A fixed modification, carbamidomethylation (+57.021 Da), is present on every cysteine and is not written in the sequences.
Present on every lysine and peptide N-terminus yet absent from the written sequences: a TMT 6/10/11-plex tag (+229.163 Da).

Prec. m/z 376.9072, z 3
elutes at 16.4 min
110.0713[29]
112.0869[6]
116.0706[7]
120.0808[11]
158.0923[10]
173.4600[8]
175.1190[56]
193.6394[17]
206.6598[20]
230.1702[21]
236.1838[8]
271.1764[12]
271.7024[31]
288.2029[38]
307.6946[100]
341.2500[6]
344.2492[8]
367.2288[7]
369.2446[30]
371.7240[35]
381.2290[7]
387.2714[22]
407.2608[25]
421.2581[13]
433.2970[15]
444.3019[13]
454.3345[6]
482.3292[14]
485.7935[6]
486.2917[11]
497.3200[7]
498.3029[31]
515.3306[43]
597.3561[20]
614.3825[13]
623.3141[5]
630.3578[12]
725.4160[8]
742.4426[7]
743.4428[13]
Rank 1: RLDQVIR
Reliability: high, 99%
Intensity explained: 66%
Backbone bonds with an ion: 6 of 6
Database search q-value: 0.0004
Protein: Coiled-coil domain-containing protein 91 (CCDC91, Q7Z6B0)
Position in protein: 405-411
Measured neutral mass: 1127.700 Da
Stretches of unproven order: none
Annotation: 175.12 (y1 +R), 288.20 (y2 +I), 387.27 (y3 +V), 515.33 (y4 +Q), 630.36 (y5 +D), 743.44 (y6 +L), 193.64 (b1^2 +R), 614.38 (b3 +LD), 307.69 (b3^2), 742.44 (b4 +Q), 371.72 (b4^2), 421.26 (b5^2 +V), 158.09 (y1-17), 271.18 (y2-17), 497.32 (y4-18), 498.30 (y4-17), 482.33 (b2-17), 597.36 (b3-17), 725.42 (b4-17), 112.09 (imm R-17), 230.17 (tag ion)

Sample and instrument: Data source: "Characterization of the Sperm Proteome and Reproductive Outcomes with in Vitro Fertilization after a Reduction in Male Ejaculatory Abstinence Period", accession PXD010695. Source organism: Homo sapiens. enzyme=trypsin. Run on Orbitrap Fusion, fragmented with HCD.